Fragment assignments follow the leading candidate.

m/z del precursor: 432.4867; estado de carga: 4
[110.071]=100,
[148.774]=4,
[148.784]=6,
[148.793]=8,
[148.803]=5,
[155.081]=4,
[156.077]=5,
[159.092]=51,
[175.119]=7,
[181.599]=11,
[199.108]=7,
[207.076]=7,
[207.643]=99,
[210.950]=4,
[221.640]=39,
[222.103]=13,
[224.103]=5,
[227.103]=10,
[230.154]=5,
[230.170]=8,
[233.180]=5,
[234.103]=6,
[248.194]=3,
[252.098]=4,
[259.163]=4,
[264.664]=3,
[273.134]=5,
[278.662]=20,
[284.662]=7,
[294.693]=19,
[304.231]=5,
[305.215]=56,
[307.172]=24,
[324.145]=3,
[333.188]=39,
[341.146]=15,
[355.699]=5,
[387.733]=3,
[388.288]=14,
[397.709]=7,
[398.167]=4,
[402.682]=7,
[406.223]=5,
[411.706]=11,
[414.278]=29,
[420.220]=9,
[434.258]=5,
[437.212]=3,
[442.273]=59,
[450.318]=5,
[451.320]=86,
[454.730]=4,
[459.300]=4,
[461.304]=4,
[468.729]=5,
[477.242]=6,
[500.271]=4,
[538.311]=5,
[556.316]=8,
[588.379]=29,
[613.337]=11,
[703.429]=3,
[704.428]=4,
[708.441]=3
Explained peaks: 451.320 y1; 588.379 y2; 294.693 y2(2+); 387.733 y3(2+); 442.273 b1; 221.640 b1(2+); 556.316 b2; 278.662 b2(2+); 613.337 b3; 307.172 b3(2+); 355.699 b4(2+); 420.220 b5(2+); 477.242 b6(2+); 500.271 y5-H2O(2+); 538.311 b2-H2O; 411.706 b5-NH3(2+); 468.729 b6-NH3(2+); 414.278 a1; 155.081 internal GP; 199.108 internal PE-CO; 227.103 internal PE; 324.145 internal WH; 341.146 internal PEN; 398.167 internal NGPE; 110.071 immonium H; 159.092 immonium W; 305.215 whole tag
Peptide candidates:
1. [TMTpro]-HNGPENWHK[TMTpro] (confidence 99%)
Chemical formula: C65[13C]14H117N19[15N]4O20; Calculated monoisotopic mass: 1725.9196 Da; Precursor mass error: -1.1 ppm; Intensity explained: 65%; Backbone bonds with an ion: 8 of 8; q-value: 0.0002

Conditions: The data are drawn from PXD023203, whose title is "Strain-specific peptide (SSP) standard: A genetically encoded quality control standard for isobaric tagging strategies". The sample derives from Mus musculus. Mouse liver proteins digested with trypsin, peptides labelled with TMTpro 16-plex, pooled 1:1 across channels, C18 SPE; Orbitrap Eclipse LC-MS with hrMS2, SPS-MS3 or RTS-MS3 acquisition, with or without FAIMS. Experimental condition: material: liver; mixed channels: liver from 8 mouse strains (129S1/SvImJ, A/J, C57BL/6J, CAST/EiJ, NOD/ShiLtJ, NZO/HlLtJ, PWK/PhJ, WSB/EiJ). Protease for the digest: trypsin. The instrument was Orbitrap Eclipse, and the fragmentation method was HCD.